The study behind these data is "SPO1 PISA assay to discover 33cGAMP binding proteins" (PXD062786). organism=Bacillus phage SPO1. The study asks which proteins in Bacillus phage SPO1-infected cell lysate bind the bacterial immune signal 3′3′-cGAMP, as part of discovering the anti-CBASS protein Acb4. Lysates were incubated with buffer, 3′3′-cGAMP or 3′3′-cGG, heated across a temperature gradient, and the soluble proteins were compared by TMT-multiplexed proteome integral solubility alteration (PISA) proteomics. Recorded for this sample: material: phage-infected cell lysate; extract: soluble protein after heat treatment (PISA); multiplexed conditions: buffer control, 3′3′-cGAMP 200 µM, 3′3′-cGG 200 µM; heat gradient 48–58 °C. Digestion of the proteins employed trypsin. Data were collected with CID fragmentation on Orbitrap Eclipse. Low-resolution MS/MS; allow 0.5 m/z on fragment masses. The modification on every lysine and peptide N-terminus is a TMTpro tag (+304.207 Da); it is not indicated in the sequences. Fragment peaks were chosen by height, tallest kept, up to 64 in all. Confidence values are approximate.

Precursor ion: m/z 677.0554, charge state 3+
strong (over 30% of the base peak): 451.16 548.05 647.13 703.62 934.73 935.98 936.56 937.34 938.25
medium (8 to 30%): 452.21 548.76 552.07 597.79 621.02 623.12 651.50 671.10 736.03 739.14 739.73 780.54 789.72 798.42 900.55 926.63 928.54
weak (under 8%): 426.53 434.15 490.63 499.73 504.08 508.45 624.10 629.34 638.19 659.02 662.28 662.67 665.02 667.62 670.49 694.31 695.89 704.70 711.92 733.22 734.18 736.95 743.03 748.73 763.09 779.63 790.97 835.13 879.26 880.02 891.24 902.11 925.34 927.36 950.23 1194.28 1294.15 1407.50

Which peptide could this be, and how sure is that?
EFNREDVVIATK
Reliability: confident

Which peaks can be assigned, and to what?
y1	451.16
y1 iso1	452.21
b5^2	490.63
b6^2	548.05
y2	552.07
b7^2	597.79
y3	623.12
y3 iso1	624.10
b8^2	647.13
y9^2	667.62
parent-H2O^3	671.10
b9^2	703.62
y4	736.03
y4 iso1	736.95
b10^2	739.73
b11-H2O^2	780.54
y11^2	798.42
b7	1194.28

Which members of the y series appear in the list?
y1, y2, y3, y4, y9 and y11.

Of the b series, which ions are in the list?
b5, b6, b7, b8, b9 and b10.

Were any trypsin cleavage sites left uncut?
1, on the C-terminal side of R4.